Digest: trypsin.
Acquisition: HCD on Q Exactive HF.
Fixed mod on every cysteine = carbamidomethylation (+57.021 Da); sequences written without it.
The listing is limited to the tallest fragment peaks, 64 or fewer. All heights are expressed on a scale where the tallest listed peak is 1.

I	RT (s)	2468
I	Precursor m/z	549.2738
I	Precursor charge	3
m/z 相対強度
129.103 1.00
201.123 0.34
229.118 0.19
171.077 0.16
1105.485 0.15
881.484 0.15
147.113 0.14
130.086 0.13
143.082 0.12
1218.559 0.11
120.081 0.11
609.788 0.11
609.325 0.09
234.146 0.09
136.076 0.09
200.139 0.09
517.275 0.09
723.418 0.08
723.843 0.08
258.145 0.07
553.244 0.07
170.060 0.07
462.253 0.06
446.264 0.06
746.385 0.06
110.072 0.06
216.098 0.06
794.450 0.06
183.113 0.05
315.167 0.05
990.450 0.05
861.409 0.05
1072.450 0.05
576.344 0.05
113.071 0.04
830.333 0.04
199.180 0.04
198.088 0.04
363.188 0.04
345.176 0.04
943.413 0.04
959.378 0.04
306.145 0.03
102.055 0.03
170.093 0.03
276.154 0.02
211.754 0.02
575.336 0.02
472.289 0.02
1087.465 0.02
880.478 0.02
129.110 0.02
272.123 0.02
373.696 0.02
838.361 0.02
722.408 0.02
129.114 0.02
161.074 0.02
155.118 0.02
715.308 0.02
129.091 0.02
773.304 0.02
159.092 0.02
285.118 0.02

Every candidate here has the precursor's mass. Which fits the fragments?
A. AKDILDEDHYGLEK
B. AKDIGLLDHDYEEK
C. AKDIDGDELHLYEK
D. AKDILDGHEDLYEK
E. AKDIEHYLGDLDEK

Answer: A

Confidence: firm, 99%
Peaks accounted for:
129.103  y1-H2O
1105.485  y9
147.113  y1
130.086  y1-NH3
1218.559  y10
609.788  y10++
609.325  y5
136.076  imm. Y
200.139  b2
723.843  y12++
258.145  y2-H2O
553.244  y9++
446.264  y4
746.385  y6
110.072  imm. H
183.113  b2-NH3
315.167  b3
990.450  y8
861.409  y7
102.055  imm. E
276.154  y2
1087.465  y9-H2O
373.696  y6++